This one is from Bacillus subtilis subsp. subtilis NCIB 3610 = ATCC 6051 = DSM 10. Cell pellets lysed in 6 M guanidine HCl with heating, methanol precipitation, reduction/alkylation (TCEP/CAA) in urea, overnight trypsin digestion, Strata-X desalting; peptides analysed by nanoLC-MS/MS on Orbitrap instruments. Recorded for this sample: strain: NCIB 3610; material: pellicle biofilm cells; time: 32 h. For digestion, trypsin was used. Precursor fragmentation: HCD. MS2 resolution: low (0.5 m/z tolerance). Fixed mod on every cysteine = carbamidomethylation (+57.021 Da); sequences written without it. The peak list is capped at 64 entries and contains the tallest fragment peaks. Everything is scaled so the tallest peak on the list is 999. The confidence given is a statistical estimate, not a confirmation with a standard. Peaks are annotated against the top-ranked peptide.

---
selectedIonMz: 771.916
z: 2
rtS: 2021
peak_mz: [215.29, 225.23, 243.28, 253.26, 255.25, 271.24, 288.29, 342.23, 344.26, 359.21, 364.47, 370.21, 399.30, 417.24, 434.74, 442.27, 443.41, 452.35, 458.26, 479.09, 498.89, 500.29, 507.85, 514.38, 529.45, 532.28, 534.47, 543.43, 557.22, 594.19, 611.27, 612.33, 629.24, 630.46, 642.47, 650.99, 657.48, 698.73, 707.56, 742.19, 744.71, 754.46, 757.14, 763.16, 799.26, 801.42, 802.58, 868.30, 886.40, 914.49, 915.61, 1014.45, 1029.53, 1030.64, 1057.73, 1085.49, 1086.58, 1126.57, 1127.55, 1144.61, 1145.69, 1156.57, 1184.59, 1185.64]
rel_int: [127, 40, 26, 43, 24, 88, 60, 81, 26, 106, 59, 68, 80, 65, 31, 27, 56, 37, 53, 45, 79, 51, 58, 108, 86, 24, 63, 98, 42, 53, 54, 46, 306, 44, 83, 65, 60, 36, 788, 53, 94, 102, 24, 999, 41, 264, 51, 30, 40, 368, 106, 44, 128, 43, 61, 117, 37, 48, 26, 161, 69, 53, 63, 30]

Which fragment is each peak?
prec-18^2+ 763.16
y13^2+ 707.56
y9 914.49
b5 629.24
y8 801.42
y11 1144.61
y10 1029.53
b10 1085.49
b4 514.38
y3 359.21
y9 isotope 915.61
b10^2+ 543.43
y2-17 271.24
y5 529.45
y3-17 342.23
b3 399.30
y11 isotope 1145.69
y12^2+ 650.99
b11 1184.59
y6 657.48
y2 288.29
b5-18 611.27
a11 1156.57
y4 458.26
y8 isotope 802.58
y11-18 1126.57
b9 1014.45
y10 isotope 1030.64
b7 799.26
b2-18 225.23
b8 886.40
b10 isotope 1086.58
b8-18 868.30
b11 isotope 1185.64

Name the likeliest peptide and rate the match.
  ELRDDLGSQAVALR (0.99)

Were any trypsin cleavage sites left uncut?
The chain stayed uncut after R3, which makes 1.

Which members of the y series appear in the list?
y2, y3, y4, y5, y6, y8, y9, y10, y11, y12 and y13.

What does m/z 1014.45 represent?
What appears at m/z 1014.45 is b9, namely the first 9 residues (ELRDDLGSQ), charge 1+.

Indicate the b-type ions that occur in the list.
b3, b4, b5, b7, b8, b9, b10 and b11.